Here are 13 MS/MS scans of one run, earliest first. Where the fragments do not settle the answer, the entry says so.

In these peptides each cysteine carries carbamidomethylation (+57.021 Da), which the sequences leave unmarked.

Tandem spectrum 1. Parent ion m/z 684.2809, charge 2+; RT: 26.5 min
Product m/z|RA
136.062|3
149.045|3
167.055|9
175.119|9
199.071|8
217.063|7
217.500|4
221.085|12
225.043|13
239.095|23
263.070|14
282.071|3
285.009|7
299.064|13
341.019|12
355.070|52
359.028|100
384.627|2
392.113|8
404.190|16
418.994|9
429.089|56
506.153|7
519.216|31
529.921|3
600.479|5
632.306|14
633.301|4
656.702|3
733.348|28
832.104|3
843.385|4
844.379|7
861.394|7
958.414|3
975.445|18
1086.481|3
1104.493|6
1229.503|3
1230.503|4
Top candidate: M[+15.9949]DENQTIDNDR at M+1 (99%)
Interpreted peaks:
519.216	y4
733.348	y6
975.445	y8
404.190	y3
263.070	b2
632.306	y5
175.119	y1
199.071	b2-CH4SO
392.113	b3
844.379	y7-NH3
506.153	b4
1104.493	y9
1086.481	y9-H2O
958.414	y8-NH3

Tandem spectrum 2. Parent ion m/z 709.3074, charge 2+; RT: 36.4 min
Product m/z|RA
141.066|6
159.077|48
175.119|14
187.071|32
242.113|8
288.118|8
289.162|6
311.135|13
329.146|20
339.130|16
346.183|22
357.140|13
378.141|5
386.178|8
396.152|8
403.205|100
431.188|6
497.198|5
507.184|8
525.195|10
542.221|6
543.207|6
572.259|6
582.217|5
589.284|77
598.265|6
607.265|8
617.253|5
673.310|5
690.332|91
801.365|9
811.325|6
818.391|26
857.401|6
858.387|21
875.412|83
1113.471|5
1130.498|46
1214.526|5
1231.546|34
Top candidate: DATN[-17.0265]GTGQTWGGNR (70%); else another sequence or form (30%)
Interpreted peaks:
403.205	y4
690.332	y6
875.412	y8
589.284	y5
159.077	a2
1130.498	y11
1231.546	y12
187.071	b2
818.391	y7
346.183	y3
858.387	y8-NH3
175.119	y1
357.140	int. TN[-17.0265]GT
525.195	b6-H2O
801.365	y7-NH3
386.178	y4-NH3
288.118	b3
607.265	y12-H2O++
857.401	y8-H2O
811.325	b9-H2O
543.207	b6
572.259	y5-NH3
289.162	y2
1113.471	y11-NH3
1214.526	y12-NH3
582.217	b7-H2O
673.310	y6-NH3

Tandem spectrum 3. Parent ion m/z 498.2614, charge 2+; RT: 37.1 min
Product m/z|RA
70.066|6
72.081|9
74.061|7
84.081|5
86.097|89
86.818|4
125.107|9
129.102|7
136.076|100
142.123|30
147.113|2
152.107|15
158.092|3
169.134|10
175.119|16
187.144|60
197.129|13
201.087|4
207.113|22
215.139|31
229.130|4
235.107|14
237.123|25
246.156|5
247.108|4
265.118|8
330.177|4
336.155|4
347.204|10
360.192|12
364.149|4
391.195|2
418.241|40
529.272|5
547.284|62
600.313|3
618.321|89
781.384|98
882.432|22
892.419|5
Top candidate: LTYAEATAR (99%)
Interpreted peaks:
136.076	Imm-Y
781.384	y7
618.321	y6
86.097	Imm-L/I
547.284	y5
187.144	a2
418.241	y4
215.139	b2
237.123	int. TY-CO
207.113	int. YA-CO
882.432	y8
175.119	y1
235.107	int. YA
197.129	b2-H2O
360.192	b3-H2O
347.204	y3
265.118	int. TY
74.061	Imm-T
529.272	y5-H2O
246.156	y2
201.087	int. AE
229.130	y2-NH3
330.177	y3-NH3
247.108	int. TY-H2O
336.155	int. TYA
364.149	int. YAE
158.092	y1-NH3
600.313	y6-H2O
391.195	y7++

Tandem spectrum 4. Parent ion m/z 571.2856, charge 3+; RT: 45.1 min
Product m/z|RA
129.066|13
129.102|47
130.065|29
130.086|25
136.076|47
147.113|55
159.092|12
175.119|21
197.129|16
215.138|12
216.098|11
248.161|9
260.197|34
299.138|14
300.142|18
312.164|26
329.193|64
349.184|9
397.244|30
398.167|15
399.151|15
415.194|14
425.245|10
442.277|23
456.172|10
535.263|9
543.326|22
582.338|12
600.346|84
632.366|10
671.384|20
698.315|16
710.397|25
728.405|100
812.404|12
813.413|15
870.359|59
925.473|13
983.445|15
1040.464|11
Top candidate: KDGNPGEDGIGAGTLPGR at M+1 (99%)
Interpreted peaks:
728.405	y8
600.346	y6
329.193	y3
870.359	b9
312.164	y3-NH3
710.397	y8-H2O
442.277	y4
543.326	y5
175.119	y1
671.384	y7
698.315	b7
197.129	int. TL-H2O
983.445	b10
398.167	b4-NH3
399.151	int. PGED
415.194	b4
129.066	int. GA
582.338	y6-H2O
215.138	int. TL
1040.464	b11
456.172	int. PGEDG

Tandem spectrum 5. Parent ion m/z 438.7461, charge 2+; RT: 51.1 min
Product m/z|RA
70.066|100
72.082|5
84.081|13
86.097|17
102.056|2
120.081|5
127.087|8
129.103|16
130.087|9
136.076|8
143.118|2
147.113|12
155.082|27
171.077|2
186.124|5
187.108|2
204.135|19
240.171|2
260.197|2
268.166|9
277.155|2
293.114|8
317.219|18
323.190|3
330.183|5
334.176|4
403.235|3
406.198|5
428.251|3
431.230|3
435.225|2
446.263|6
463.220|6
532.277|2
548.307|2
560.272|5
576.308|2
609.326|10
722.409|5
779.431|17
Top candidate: PGLYELGK (99%)
Interpreted peaks:
70.066	Imm-P
155.082	b2
204.135	y2
317.219	y3
779.431	y7
86.097	Imm-L/I
129.103	y1-H2O
84.081	Imm-K-NH3
147.113	y1
609.326	y5
268.166	b3
130.087	y1-NH3
136.076	Imm-Y
127.087	a2
293.114	int. YE
463.220	int. GLYE
446.263	y4
406.198	int. LYE
560.272	b5
722.409	y6
186.124	y2-H2O
334.176	int. GLY
403.235	a4
428.251	y4-H2O
431.230	b4
240.171	a3
277.155	int. LY
187.108	y2-NH3
532.277	a5
102.056	Imm-E

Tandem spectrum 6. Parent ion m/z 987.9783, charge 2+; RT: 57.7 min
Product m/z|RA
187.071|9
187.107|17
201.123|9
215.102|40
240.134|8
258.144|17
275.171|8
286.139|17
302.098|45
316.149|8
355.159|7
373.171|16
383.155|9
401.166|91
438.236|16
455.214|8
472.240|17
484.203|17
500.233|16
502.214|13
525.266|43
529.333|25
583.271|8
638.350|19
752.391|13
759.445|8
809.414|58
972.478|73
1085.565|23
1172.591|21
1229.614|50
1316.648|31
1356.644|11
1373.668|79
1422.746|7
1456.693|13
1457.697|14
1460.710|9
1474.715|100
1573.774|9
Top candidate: VDADVTGSGSIYGNLSYQK at M+1 (99%)
Interpreted peaks:
1474.715	y14
401.166	b4
1373.668	y13
972.478	y8
809.414	y7
1229.614	y11
302.098	int. DAD
525.266	y4
215.102	b2
1316.648	y12
1085.565	y9
1172.591	y10
638.350	y5
472.240	a5
258.144	a3
286.139	b3
187.107	a2
373.171	a4
438.236	y3
500.233	b5
1457.697	y14-NH3
752.391	y6
1456.693	y14-H2O
1356.644	y13-NH3
187.071	int. DA
1573.774	y15
383.155	b4-H2O
201.123	int. VT
275.171	y2
583.271	b6-H2O
316.149	int. DVT

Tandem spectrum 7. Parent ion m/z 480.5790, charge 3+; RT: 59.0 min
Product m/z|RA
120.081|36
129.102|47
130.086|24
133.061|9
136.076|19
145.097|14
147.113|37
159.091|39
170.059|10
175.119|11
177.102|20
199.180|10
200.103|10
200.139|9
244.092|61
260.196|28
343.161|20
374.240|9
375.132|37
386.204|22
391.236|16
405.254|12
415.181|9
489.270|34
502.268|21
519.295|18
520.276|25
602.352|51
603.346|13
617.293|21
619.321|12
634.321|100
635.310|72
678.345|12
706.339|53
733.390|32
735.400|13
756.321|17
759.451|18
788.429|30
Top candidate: KYLDDAVDQMIK at M+1 (99%)
Interpreted peaks:
634.321	y5
244.092	int. DQ
706.339	b6
129.102	y1-H2O
375.132	int. DQM
147.113	y1
733.390	y6
260.196	y2
520.276	b4
130.086	y1-NH3
617.293	b5-H2O
502.268	b4-H2O
343.161	int. VDQ
136.076	Imm-Y
519.295	y4
391.236	y3
678.345	a6
415.181	int. LDDA

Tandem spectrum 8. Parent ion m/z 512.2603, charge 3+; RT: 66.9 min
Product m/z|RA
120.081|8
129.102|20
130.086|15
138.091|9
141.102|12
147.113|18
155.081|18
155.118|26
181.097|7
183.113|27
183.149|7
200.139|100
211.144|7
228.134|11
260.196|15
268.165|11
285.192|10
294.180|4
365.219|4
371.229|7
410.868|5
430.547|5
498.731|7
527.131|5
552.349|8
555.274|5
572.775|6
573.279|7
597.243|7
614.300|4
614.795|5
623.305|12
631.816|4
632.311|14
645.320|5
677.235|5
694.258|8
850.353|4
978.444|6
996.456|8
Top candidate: NLPTLPIGNSDELK, carrying an aluminium ion in place of three protons (+23.958 Da) at an undetermined site (40%); else another sequence or form (60%)
Interpreted peaks:
200.139	a2
129.102	y1-H2O
147.113	y1
130.086	y1-NH3
260.196	y2
268.165	int. PIG
228.134	b2
996.456	y9
211.144	int. LP
371.229	y3-H2O
597.243	y5-H2O
498.731	y9++
183.149	int. LP-CO
978.444	y9-H2O
555.274	y10++
645.320	y12-H2O++

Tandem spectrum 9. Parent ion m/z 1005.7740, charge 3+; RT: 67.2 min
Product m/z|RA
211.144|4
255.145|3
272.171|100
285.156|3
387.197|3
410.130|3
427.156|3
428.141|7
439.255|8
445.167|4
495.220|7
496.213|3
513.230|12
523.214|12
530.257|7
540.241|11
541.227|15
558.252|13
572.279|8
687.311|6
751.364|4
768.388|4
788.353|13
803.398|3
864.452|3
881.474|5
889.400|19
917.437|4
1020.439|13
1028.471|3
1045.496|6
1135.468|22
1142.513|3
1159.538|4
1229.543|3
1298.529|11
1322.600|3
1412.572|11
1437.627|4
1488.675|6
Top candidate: TGDNGLPLIDSYNNQNYDMTTDNADPR at M+1 (90%)
Interpreted peaks:
272.171	y2
1135.468	y10
889.400	y8
541.227	b6-NH3
788.353	y7
1020.439	y9
558.252	b6
1298.529	y11
540.241	b6-H2O
1412.572	y12
572.279	y5
439.255	int. PLID
530.257	a6
428.141	b5-NH3
687.311	y6
881.474	b9
768.388	b8
445.167	b5
211.144	int. LP
751.364	b8-NH3
864.452	b9-NH3
255.145	y2-NH3
285.156	int. NGL
427.156	b5-H2O
387.197	y3

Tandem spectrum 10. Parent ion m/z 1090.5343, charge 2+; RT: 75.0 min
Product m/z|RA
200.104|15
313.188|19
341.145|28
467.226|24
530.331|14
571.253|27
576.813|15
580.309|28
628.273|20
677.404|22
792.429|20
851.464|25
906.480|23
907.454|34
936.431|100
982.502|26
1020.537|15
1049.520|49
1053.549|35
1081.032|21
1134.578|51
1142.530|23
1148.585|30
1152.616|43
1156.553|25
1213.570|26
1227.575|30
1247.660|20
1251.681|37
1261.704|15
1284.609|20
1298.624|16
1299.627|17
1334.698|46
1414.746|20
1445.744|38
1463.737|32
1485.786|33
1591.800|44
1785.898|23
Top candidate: QLAQM[+15.9949]GAESLNIDDFAQAIK at M+1 (95%)
Interpreted peaks:
1134.578	y10
1334.698	y12
1591.800	y15
907.454	y8
1463.737	y13
571.253	b5-NH3
677.404	y6
1081.032	prec-H2O++
792.429	y7
628.273	b6-NH3
1247.660	y11
313.188	b3
1020.537	y9
530.331	y5

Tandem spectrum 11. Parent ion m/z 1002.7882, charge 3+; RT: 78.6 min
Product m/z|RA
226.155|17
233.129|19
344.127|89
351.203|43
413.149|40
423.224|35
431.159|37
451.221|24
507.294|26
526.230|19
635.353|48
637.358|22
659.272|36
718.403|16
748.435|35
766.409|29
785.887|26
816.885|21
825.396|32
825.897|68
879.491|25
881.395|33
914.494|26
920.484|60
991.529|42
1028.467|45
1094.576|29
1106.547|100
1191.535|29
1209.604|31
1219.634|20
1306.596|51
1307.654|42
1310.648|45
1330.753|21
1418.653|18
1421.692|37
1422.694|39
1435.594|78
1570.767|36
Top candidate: LSDHGIEEFYDEPYTDSQIETIFEK at M+1 (90%)
Interpreted peaks:
1435.594	b12
1310.648	y11
1028.467	b9
1570.767	y13
423.224	y3
881.395	b8
1209.604	y10
766.409	y6
1191.535	b10
1094.576	y9
785.887	y13++
879.491	y7
637.358	y5

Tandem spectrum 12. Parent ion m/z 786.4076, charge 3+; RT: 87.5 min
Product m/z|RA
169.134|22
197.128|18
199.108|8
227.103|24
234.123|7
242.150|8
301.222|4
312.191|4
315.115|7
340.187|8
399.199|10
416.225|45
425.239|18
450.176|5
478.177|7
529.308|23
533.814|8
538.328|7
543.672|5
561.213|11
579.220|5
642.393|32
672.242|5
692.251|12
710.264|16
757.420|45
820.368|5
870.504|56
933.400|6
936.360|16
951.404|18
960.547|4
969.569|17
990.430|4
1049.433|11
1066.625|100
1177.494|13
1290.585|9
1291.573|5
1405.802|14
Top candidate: LQPGCYTMPEIPVIDLLPGSR at M+1 (99%)
Interpreted peaks:
1066.625	y10
870.504	y8
416.225	y4
757.420	y7
642.393	y6
227.103	int. PE
529.308	y5
169.134	int. PV-CO
425.239	int. PVID
197.128	int. PV
951.404	b8
969.569	y9
710.264	int. PGCYTM
1405.802	y13
1177.494	b10
399.199	y4-NH3
1290.585	b11
242.150	b2
340.187	int. PEI
533.814	y10++
199.108	int. PE-CO
315.115	int. PGC
478.177	int. PGCY
933.400	b8-H2O
579.220	int. PGCYT
820.368	b7

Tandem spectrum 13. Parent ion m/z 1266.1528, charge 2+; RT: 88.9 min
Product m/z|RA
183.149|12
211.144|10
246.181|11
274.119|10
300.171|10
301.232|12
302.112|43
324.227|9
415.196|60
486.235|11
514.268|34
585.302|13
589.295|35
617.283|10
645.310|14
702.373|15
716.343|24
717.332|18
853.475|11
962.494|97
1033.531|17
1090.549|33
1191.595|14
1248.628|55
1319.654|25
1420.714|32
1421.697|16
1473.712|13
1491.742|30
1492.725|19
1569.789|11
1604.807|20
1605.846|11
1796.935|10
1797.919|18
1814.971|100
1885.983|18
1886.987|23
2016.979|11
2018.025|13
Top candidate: DWLVMAPILATAGTGAPYINGGDVK at M+1 (99%)
Interpreted peaks:
1814.971	y19
962.494	y9
415.196	b3
1248.628	y13
302.112	b2
589.295	y6
514.268	b4
1090.549	y11
1420.714	y15
1491.742	y16
1319.654	y14
716.343	b6
1886.987	y20 isotope
1604.807	y17
1797.919	y19-NH3
1885.983	y20
1033.531	y10
702.373	y7
645.310	b5
1191.595	y12
1473.712	y16-H2O
183.149	int. PI-CO
246.181	y2
274.119	a2
1796.935	y19-H2O
211.144	int. PI
300.171	int. WL
324.227	int. PIL

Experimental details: Origin (species): Segatella baroniae B14. Experimental condition: strain: B14; material: cells; medium: M2-B. enzyme=trypsin. Instrument: Q Exactive HF; fragmentation: HCD.